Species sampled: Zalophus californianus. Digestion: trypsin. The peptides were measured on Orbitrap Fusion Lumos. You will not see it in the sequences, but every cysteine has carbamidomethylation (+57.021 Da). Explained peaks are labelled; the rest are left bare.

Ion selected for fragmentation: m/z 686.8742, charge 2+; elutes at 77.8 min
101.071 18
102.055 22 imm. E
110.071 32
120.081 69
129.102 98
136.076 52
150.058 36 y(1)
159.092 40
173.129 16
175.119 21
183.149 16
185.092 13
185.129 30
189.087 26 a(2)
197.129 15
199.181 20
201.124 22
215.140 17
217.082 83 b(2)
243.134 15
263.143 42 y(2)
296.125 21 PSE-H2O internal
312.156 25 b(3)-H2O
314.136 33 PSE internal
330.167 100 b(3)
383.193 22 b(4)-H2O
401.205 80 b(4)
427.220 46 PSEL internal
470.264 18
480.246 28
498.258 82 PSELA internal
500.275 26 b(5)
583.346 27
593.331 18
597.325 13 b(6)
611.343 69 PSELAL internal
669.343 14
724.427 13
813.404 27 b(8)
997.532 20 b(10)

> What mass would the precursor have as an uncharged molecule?
Multiplying (m/z − 1.00728) by 2 gives a neutral mass of 1371.734 Da.

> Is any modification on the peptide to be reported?
None to report.

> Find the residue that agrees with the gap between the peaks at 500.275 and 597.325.
Spacing 97.050 -> proline (P), residue mass 97.053.

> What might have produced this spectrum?
#1 SELAVPSELALLM | 99%